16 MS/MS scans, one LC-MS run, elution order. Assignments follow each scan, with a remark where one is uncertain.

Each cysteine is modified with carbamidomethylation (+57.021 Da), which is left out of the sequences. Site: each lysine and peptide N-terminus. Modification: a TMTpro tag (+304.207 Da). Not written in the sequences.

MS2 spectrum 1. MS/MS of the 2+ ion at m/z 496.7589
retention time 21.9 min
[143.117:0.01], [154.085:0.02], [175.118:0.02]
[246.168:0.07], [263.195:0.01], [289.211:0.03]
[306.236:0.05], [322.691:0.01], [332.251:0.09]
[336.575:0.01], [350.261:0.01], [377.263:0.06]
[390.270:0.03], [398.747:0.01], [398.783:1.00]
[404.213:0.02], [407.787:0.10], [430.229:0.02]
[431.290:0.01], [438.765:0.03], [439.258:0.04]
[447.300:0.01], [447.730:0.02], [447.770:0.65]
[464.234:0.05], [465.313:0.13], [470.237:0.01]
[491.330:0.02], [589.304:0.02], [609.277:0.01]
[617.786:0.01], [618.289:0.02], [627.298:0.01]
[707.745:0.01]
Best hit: unassigned

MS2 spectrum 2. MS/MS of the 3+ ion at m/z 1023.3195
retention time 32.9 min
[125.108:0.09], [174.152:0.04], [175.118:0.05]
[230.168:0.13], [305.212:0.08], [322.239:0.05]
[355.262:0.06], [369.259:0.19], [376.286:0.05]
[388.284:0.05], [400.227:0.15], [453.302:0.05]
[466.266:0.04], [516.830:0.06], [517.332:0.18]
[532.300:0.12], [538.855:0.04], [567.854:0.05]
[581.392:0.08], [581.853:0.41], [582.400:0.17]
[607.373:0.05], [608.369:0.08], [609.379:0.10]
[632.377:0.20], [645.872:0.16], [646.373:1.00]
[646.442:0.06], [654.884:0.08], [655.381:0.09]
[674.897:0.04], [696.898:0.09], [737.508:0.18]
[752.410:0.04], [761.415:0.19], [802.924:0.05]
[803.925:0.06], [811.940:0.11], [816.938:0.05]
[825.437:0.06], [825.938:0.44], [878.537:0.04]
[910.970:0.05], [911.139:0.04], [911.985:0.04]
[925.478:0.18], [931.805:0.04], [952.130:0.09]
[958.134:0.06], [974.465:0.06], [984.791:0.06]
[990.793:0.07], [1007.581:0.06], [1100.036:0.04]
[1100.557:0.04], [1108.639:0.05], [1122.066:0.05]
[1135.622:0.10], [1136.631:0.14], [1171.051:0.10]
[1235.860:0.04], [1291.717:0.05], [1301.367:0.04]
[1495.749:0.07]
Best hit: unknown

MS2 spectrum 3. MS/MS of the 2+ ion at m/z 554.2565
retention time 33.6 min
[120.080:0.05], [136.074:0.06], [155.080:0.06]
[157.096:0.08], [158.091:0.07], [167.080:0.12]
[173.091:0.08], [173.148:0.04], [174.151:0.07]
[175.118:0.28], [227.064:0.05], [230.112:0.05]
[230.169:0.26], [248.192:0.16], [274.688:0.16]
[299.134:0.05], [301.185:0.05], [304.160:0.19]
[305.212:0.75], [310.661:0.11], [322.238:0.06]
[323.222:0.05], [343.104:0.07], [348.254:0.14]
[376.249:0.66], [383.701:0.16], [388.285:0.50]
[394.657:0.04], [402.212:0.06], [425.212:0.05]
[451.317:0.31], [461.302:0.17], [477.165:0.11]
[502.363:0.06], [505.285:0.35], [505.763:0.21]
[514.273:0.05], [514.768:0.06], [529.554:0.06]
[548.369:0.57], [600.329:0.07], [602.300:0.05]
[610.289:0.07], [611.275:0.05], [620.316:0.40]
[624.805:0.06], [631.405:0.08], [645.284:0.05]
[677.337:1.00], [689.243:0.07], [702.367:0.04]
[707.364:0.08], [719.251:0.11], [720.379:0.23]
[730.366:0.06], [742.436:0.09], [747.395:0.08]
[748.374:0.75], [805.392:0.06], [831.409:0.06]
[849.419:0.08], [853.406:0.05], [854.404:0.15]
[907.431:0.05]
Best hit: unknown

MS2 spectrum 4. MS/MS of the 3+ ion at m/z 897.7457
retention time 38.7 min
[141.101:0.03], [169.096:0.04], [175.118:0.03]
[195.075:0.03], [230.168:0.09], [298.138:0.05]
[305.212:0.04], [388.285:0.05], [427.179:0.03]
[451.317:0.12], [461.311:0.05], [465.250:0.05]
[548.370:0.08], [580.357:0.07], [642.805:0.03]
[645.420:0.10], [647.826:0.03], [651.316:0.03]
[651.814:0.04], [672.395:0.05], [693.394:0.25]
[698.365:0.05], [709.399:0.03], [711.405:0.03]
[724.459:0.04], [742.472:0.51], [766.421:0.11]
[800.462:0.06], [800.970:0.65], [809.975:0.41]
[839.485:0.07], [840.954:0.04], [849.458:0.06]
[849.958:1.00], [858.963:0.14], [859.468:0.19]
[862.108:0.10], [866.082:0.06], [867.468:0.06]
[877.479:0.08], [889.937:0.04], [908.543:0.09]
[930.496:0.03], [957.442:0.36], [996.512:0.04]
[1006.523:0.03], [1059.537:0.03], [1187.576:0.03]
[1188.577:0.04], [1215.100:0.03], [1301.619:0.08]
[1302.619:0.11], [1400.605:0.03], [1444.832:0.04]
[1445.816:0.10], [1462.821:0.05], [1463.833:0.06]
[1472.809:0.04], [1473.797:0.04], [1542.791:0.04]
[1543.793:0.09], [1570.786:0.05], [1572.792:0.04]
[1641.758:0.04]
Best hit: no peptide assigned

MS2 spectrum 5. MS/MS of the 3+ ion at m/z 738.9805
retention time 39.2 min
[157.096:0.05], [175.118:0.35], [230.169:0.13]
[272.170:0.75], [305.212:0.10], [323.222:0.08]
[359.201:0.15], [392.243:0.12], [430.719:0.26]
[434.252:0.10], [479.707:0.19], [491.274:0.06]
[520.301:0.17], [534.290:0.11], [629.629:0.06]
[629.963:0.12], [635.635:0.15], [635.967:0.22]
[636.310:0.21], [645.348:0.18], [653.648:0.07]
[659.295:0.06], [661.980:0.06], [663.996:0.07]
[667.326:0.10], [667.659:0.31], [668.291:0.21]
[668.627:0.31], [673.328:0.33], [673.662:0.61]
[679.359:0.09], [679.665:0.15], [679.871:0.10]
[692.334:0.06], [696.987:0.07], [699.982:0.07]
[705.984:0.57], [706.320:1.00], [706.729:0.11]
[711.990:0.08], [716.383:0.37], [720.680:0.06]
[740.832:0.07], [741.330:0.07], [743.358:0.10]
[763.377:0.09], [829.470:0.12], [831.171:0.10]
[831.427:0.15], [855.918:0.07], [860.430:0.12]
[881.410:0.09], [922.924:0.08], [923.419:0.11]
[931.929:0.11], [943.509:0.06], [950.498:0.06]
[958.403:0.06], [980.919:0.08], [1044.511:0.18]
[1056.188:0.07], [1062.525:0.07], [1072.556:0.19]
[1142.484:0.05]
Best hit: no peptide assigned

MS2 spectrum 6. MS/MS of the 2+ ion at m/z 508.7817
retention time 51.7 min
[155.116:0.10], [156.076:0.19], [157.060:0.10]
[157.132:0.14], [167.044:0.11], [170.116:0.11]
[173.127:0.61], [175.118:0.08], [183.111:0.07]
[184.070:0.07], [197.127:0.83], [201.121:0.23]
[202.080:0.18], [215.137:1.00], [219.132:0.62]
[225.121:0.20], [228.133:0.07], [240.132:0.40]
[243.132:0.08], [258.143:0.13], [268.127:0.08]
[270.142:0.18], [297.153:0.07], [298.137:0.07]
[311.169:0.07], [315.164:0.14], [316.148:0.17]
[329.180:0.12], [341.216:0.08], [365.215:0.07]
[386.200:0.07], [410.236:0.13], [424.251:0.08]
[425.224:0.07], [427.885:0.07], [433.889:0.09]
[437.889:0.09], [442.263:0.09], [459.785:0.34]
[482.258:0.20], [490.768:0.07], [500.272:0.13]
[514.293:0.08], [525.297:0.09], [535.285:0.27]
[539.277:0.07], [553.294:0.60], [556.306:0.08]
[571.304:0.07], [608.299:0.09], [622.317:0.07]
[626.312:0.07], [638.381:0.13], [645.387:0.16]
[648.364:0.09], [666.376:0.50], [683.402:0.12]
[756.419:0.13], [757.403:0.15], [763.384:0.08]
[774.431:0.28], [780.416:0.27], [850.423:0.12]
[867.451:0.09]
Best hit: no confident match

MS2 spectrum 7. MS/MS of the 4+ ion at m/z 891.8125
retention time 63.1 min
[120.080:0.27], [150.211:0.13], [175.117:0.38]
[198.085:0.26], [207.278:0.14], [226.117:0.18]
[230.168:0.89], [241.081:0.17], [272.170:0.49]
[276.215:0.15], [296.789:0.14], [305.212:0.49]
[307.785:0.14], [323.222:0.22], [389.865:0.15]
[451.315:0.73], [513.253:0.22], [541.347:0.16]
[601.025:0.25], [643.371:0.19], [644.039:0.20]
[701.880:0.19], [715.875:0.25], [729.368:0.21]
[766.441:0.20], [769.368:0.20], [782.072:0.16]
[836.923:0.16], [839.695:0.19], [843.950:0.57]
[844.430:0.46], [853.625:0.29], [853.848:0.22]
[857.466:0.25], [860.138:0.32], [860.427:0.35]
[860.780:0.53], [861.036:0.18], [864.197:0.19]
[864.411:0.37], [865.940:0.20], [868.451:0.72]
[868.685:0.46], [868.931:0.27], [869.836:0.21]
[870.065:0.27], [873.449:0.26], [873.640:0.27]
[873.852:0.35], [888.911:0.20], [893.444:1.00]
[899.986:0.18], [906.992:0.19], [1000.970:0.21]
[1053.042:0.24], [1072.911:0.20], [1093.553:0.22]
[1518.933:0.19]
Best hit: unidentified

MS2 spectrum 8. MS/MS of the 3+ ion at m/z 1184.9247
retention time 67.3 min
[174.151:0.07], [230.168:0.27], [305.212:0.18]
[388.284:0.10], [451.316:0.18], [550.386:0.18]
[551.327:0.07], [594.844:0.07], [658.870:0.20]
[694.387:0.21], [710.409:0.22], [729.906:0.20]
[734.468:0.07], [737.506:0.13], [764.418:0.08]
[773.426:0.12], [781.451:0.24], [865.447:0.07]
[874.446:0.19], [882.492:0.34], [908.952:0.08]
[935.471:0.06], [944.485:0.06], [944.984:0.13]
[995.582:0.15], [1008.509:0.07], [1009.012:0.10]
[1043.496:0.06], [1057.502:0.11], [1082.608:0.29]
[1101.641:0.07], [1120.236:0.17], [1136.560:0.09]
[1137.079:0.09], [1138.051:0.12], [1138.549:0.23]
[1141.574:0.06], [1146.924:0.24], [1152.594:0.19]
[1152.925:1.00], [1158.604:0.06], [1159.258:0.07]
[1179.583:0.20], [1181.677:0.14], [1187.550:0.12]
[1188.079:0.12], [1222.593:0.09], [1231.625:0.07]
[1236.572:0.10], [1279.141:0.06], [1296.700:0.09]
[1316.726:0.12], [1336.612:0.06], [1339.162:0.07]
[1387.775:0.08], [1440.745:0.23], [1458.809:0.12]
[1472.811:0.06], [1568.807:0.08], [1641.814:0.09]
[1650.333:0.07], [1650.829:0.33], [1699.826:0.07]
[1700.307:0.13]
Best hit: not identified

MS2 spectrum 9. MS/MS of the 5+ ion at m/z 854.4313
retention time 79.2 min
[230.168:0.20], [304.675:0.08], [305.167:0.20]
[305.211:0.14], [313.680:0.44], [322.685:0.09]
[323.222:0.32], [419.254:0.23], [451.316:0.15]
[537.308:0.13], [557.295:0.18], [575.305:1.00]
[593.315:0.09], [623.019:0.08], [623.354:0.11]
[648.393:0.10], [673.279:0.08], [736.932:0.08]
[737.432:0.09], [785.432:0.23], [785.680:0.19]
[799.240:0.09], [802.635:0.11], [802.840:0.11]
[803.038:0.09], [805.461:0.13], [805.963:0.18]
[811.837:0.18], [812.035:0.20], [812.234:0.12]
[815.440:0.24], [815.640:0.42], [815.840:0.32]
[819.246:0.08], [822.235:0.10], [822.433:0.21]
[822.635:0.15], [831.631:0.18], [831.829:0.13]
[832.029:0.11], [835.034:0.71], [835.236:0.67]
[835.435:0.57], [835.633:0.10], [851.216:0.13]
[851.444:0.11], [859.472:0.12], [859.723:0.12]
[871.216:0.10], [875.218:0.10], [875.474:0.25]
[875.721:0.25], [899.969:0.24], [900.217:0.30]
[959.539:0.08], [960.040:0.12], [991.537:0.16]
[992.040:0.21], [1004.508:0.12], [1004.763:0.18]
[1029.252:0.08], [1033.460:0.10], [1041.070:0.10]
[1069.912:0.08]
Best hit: unknown

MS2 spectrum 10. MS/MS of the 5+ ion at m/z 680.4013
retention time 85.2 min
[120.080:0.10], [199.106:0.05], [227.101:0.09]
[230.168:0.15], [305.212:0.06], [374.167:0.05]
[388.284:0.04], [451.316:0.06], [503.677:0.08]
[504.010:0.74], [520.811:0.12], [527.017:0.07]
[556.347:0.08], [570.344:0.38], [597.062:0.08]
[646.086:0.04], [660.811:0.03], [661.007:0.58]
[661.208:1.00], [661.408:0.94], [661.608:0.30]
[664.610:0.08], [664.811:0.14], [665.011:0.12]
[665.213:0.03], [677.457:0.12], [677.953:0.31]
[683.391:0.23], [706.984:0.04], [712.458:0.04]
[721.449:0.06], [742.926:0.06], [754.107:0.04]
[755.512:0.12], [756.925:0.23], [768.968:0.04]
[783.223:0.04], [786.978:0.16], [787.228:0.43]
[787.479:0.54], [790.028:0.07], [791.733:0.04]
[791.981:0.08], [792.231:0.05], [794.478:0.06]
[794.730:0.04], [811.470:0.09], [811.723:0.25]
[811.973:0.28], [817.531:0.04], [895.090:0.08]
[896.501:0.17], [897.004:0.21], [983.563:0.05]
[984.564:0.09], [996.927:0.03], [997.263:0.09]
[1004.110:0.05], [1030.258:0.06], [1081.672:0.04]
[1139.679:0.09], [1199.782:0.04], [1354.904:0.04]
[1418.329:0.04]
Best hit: no reliable match

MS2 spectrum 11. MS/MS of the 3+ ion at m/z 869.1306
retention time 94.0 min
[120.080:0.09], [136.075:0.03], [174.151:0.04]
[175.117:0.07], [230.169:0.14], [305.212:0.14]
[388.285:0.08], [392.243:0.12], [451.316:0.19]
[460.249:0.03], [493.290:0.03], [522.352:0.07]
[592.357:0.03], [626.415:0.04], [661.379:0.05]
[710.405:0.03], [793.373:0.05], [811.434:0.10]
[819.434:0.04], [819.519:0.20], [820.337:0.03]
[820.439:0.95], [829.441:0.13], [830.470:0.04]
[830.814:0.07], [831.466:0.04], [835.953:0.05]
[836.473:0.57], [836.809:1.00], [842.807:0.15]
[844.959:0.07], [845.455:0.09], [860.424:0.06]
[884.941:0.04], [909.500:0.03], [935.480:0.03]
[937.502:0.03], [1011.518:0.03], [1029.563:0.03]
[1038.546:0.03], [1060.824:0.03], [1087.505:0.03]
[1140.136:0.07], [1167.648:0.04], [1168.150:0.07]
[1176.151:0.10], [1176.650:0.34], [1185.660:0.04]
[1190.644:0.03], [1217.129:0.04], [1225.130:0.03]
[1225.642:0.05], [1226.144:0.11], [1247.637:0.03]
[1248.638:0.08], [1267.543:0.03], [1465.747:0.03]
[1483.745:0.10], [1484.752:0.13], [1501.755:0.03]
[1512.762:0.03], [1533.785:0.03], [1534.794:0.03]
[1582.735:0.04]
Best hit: STVS(ph)ETFMSKPSIAK (prob. 0.75); else STVSET(ph)FMSKPSIAK (prob. 0.15)
The site of the modification is ambiguous.
Identified fragments (top candidate): {"imm F": 120.08, "cleaved tag": 305.21, "b1": 392.24, "y1": 451.32, "b2": 493.29, "y2": 522.35, "b3": 592.36, "y6(2+)": 626.42, "b4-H3PO4": 661.38, "y5": 819.52, "parent-H3PO4(3+)": 836.47, "parent-H3PO4(3+) 13C": 836.81, "b10-H3PO4(2+)": 844.96, "b10-H3PO4(2+) 13C": 845.46, "b10-H2O(2+)": 884.94, "b8": 1267.54}

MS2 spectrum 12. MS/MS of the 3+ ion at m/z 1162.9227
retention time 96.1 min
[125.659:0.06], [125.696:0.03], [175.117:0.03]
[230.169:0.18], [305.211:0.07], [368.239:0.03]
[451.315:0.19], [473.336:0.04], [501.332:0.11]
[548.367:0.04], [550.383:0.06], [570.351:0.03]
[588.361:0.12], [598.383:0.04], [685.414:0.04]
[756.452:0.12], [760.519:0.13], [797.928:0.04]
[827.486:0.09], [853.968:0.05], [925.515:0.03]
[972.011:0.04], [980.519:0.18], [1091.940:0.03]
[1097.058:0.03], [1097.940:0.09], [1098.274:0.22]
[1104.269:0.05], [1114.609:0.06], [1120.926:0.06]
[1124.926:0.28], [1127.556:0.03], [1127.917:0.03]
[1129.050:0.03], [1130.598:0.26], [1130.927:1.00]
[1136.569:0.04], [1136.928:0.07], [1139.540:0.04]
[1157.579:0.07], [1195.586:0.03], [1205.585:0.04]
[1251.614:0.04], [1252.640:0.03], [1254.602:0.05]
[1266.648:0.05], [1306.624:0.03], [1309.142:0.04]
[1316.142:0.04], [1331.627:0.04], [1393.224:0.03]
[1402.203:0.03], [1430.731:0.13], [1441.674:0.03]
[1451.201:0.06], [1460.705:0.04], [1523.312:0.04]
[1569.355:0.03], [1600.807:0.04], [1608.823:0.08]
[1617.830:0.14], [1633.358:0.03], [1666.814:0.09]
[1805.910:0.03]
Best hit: VPSAIHQLYLDS(ph)NRIEAIPSGY(ph)FK (prob. 0.25); else VPSAIHQLYLDS(ph)NRIEAIPS(ph)GYFK (prob. 0.20); else VPSAIHQLY(ph)LDSNRIEAIPS(ph)GYFK (prob. 0.20); else VPSAIHQLY(ph)LDSNRIEAIPSGY(ph)FK (prob. 0.10); else another sequence or form (prob. 0.25)
The site of the modification is ambiguous.
Identified fragments (top candidate): {"cleaved tag": 305.21, "y1": 451.32, "a2": 473.34, "b2": 501.33, "b3-H2O": 570.35, "b3": 588.36, "y2": 598.38, "y7": 1195.59, "y8": 1266.65, "y19-H3PO4(2+)": 1309.14, "y21-NH3(2+)": 1441.67}

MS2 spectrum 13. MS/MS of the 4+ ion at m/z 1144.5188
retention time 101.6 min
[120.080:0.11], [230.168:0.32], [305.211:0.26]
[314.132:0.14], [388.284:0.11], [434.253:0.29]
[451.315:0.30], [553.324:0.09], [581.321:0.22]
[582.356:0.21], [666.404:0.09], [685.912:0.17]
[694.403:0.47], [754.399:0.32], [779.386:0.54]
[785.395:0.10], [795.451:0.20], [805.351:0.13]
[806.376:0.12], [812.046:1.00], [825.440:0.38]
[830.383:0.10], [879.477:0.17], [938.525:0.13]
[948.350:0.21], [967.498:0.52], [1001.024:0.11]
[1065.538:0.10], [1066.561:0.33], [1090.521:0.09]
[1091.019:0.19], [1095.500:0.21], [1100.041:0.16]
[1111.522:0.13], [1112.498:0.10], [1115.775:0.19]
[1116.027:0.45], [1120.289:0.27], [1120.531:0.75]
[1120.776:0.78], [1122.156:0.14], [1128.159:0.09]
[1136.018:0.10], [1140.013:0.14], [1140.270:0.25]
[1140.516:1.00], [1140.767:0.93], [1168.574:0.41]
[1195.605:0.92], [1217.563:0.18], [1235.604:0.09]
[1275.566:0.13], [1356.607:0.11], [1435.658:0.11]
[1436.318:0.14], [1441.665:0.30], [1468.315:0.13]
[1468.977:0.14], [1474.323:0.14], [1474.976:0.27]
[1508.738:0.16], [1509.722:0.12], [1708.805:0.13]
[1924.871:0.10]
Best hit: no peptide assigned

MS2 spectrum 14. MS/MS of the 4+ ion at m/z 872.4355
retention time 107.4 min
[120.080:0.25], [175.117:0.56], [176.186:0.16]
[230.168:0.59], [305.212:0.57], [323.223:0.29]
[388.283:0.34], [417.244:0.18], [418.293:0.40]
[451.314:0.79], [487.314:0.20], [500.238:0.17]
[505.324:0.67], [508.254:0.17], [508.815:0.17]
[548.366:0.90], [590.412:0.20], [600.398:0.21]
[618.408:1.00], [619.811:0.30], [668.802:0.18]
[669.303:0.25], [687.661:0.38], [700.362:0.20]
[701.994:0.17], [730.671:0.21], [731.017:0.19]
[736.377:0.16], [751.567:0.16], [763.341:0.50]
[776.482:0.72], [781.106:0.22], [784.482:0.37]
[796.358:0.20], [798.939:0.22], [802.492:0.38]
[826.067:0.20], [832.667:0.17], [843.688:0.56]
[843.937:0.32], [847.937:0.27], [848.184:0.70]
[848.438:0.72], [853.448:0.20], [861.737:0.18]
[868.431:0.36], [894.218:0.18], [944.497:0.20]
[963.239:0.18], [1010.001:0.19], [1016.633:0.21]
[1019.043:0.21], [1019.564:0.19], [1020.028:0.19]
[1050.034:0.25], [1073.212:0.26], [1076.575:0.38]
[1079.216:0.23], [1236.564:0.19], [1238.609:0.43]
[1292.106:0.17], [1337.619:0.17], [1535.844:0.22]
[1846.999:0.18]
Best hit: LSIPSLTCNPDKTDGPVFHS(ph)NTLER (prob. 0.75); else LSIPSLTCNPDKTDGPVFHSNT(ph)LER (prob. 0.15)
The site of the modification is ambiguous.
Protein: Angiomotin (AMOT, Q4VCS5)
Location: 1040-1064
Identified fragments (top candidate): {"imm F": 120.08, "y1": 175.12, "cleaved tag": 305.21, "y3": 417.24, "b1": 418.29, "b2-H2O": 487.31, "b2": 505.32, "a3": 590.41, "b3-H2O": 600.40, "b3": 618.41, "y11-H3PO4(2+)": 619.81, "y11(2+)": 668.80, "y11(2+) 13C": 669.30, "b5-H2O": 784.48, "b5": 802.49, "parent-H3PO4(4+)": 847.94, "parent-H3PO4(4+) 13C": 848.18, "parent-H3PO4(4+) 13C2": 848.44, "b7": 1016.63, "y16-H3PO4(2+)": 1050.03, "y11-H3PO4": 1238.61}

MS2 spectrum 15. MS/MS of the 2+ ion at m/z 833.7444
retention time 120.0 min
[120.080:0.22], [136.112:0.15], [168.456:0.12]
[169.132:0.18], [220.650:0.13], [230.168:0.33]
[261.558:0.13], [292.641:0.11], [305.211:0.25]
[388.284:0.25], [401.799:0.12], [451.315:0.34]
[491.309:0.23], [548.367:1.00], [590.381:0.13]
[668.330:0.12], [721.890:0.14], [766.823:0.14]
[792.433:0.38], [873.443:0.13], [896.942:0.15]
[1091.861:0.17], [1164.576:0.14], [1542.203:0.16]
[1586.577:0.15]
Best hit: no reliable match

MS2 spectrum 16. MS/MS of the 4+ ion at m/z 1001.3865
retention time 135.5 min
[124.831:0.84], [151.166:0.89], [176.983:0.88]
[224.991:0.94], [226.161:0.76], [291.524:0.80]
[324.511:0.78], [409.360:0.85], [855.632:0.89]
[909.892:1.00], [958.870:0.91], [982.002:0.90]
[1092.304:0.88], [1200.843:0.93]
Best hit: unidentified

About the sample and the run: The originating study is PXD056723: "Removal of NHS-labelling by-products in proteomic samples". The study's record names Homo sapiens and Bos taurus. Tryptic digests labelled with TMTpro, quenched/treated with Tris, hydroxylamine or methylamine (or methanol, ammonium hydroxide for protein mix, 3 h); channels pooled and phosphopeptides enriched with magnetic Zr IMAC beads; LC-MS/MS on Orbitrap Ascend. The sample: strain: Expi293; material: cell line tryptic peptides; treatment: pooled quench conditions; extract: phosphopeptide enriched (Zr IMAC); pooled channels: Tris, hydroxylamine, methylamine quench. Digestion of the proteins employed trypsin. Instrument: Orbitrap Ascend (fragmentation by HCD).